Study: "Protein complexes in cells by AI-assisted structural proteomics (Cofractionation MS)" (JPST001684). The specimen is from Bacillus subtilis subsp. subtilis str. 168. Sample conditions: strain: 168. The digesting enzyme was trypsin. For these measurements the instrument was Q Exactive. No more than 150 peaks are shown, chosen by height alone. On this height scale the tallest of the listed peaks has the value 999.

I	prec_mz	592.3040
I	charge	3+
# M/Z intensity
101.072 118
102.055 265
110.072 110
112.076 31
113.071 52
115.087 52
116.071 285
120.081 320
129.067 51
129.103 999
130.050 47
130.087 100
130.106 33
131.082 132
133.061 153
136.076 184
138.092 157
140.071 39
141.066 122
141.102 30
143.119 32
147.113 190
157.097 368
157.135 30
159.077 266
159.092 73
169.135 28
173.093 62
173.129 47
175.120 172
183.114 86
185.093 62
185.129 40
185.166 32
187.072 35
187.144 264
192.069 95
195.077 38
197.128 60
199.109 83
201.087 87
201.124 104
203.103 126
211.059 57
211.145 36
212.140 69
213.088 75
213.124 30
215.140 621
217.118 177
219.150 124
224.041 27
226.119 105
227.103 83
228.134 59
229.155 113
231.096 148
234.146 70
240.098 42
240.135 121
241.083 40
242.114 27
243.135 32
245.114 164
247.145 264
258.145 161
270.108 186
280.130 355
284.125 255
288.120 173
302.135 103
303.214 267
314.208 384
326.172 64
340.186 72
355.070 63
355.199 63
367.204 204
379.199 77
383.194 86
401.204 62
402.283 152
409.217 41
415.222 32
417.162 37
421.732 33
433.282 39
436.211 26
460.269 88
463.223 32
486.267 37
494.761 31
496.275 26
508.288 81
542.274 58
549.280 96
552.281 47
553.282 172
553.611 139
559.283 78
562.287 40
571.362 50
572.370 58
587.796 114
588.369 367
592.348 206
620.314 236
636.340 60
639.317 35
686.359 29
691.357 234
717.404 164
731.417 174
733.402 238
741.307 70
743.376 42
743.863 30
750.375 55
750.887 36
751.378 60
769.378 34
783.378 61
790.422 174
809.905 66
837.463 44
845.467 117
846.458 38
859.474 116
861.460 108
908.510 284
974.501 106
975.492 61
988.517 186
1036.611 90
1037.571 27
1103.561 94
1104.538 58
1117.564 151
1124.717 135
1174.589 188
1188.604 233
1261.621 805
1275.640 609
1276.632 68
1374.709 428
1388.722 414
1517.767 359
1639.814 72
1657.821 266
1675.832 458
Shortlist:
1) VGTE(me)LSAEEQEWVRK (prob. 80%)
2) none of these (prob. 20%)
Fragment ions: 129.103 a2, 1261.621 y10, 1675.832 y14, 1374.709 y11, 157.097 b2, 588.369 y4, 1517.767 y12, 303.214 y2, 1657.821 y14-H2O, 102.055 imm. E, 284.125 internal-GTE(me)-H2O, 147.113 y1, 1174.589 y9, 270.108 internal-SAE-H2O, 288.120 internal-SAE, 717.404 y5, 258.145 b3, 402.283 y3, 240.135 b3-H2O, 101.072 imm. Q, 845.467 y6, 587.796 y9 2+, 974.501 y7, 302.135 internal-GTE(me), 130.087 y1-NH3, 1103.561 y8, 383.194 b4-H2O, 559.283 y14 3+, 159.092 imm. W, 809.905 y13 2+, 401.204 b4, 750.375 y12-H2O 2+, 552.281 y8 2+, 417.162 internal-SAEE, 130.106 a2 isotope, 415.222 internal-GTE(me)L, 496.275 b5-H2O